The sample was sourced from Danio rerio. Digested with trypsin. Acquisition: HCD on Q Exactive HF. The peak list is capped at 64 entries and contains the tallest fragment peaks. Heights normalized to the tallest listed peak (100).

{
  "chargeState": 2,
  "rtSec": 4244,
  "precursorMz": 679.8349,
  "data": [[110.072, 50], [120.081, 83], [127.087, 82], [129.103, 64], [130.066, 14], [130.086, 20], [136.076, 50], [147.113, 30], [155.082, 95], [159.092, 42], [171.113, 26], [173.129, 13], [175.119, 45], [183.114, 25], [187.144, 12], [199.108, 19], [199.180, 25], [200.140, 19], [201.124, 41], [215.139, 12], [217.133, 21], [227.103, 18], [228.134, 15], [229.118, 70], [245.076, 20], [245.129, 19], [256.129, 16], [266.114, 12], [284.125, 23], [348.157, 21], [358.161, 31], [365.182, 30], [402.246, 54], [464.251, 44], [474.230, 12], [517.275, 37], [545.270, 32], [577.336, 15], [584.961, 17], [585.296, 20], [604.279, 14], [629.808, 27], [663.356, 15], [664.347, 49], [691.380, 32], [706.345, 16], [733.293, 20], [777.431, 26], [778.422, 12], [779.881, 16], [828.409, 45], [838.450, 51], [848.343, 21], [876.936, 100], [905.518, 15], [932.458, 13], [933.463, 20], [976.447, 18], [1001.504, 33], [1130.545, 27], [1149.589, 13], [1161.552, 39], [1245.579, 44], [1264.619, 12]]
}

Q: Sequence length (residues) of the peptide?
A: Residue count: 10.

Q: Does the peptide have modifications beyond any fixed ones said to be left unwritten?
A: Yep: dioxidation on W9.

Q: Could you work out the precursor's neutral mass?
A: Using (m/z − 1.00728) × 2, the mass is 1357.655 Da.

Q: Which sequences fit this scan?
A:
1. IDEYFNIVW[Dioxidation]K, probability 90%

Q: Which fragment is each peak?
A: 147.113 = y1 +K | 365.182 = y2 +W[Dioxidation] | 464.251 = y3 +V | 577.336 = y4 +I | 691.380 = y5 +N | 838.450 = y6 +F | 1001.504 = y7 +Y | 1130.545 = y8 +E | 1245.579 = y9 +D | 229.118 = b2 +ID | 358.161 = b3 +E | 129.103 = y1-H2O | 130.086 = y1-NH3 | 348.157 = y2-NH3 | 201.124 = a2 | 545.270 = internal-NIVW[Dioxidation] | 120.081 = immonium F | 136.076 = immonium Y | 159.092 = immonium W

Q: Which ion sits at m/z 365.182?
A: Ion y2 is the peak at m/z 365.182: the last 2 residues (WK), charge 1+.

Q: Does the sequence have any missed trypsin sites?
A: Zero missed sites.

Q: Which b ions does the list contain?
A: b2 and b3.